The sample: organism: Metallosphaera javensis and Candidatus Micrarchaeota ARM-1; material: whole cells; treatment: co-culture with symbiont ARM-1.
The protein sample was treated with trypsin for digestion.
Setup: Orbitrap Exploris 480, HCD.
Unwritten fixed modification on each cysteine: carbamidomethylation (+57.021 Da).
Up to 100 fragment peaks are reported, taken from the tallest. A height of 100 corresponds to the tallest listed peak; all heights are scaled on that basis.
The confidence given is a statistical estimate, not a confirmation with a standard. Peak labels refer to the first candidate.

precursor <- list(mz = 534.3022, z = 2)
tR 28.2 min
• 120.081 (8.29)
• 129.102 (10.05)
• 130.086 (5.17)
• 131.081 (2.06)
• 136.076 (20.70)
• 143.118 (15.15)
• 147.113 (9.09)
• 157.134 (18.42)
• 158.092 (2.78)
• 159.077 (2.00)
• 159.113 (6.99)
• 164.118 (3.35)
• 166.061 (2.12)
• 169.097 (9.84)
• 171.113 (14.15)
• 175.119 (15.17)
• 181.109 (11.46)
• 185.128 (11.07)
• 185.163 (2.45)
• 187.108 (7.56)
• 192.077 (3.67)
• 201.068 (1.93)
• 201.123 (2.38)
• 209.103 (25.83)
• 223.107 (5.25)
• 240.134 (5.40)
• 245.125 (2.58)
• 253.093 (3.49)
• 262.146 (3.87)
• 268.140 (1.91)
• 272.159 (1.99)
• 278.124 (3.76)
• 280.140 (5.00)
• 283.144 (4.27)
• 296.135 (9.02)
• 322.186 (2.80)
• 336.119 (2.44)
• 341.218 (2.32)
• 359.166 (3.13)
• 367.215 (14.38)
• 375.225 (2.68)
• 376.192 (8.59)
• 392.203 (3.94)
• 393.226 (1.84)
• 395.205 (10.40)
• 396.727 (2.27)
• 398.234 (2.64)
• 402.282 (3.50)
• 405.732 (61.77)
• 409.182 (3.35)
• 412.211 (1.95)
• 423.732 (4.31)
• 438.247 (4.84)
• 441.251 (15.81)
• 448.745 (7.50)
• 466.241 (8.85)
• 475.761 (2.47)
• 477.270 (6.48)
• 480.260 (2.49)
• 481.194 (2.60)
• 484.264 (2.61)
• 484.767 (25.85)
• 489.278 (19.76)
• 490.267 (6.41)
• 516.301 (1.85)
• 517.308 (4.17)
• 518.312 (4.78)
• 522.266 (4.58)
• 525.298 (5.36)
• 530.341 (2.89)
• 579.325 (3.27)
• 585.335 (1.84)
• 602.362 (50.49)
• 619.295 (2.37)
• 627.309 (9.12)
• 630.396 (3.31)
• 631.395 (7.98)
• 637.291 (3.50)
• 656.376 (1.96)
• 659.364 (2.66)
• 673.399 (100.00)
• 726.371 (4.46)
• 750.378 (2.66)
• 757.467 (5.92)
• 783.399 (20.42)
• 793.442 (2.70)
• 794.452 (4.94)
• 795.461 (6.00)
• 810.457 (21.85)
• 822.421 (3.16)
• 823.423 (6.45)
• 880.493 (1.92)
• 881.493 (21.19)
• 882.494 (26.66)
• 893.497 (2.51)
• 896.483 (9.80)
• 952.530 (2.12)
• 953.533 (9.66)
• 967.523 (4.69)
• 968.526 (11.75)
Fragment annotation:
- y1, 175.119
- y3, 376.192
- y4, 489.278
- y5, 602.362
- y6, 673.399
- y7, 810.457
- y7++, 405.732
- y8, 881.493
- y8++, 441.251
- y9, 968.526
- y9++, 484.767
- b2, 187.108
- b4, 395.205
- b5, 466.241
- b6, 579.325
- y1-NH3, 158.092
- y2-NH3, 245.125
- y3-NH3, 359.166
- y5-NH3, 585.335
- y6-NH3, 656.376
- y7-H2O++, 396.727
- y9-H2O++, 475.761
- b2-H2O, 169.097
- b3-H2O, 240.134
- a2, 159.113
- a5, 438.247
- parent-H2O++, 525.298
- int(SA-CO), 131.081
- int(AL-CO), 157.134
- int(SA), 159.077
- int(AH-CO), 181.109
- int(AL), 185.128
- int(AH), 209.103
- int(SAH-H2O), 278.124
- int(AHA), 280.140
- int(SAH), 296.135
- int(HAL), 322.186
- int(LLN), 341.218
- int(AHAL), 393.226
Suggested sequence: VSAHALLNSR, 80% or VSAHAILNSR, 20%
Observed mass: 1066.590 Da